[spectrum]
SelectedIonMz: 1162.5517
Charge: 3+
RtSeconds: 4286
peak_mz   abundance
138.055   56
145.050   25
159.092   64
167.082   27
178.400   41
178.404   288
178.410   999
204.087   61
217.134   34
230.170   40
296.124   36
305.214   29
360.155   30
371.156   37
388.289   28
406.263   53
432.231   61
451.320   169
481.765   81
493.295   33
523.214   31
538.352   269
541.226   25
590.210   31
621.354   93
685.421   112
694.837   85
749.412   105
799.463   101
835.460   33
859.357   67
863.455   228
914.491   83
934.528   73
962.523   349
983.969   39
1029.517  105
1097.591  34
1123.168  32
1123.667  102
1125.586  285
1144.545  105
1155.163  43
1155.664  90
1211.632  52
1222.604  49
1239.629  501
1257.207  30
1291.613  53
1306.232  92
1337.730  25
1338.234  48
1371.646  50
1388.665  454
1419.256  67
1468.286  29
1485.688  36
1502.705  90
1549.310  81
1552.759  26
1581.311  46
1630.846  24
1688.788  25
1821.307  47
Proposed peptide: [+304.2071]-TSQQNVYNPSEGSTWNPFDDDNFSK[+304.2071] (prob. 0.99)
Formula: C140[13C]14H223N35[15N]4O53
Bonds covered: 20 of 24
Precursor neutral mass: 3484.633 Da
Residues whose order the peaks leave open: P9-E11, G12-T14
Peak identities:
159.092: W immonium
305.214: intact tag
360.155: int. PFD
371.156: int. PSEG
406.263: b1
451.320: y1
493.295: b2
538.352: y2
590.210: int. PFDDD
621.354: b3
685.421: y3
694.837: y9^2
749.412: b4
799.463: y4
835.460: a5
863.455: b5
914.491: y5
934.528: a6
962.523: b6
1029.517: y6
1097.591: a7
1125.586: b7
1144.545: y7
1211.632: a8
1222.604: b8-17
1239.629: b8
1291.613: y8
1371.646: y9-17
1388.665: y9
1485.688: y10-17
1502.705: y10
1552.759: b11
1688.788: y11

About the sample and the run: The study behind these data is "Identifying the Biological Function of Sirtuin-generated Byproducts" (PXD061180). Species: Homo sapiens. The sample: strain: HCT116; material: cell lysate; extract: soluble fraction after 48-58 °C heat gradient; multiplexed treatments: water control, O-acetyl-ADP-ribose, ADP-ribose, nicotinamide, NAD, AMP (1 mM each). Enzyme used for proteolysis: trypsin. Run on Orbitrap Fusion Lumos, fragmented with HCD.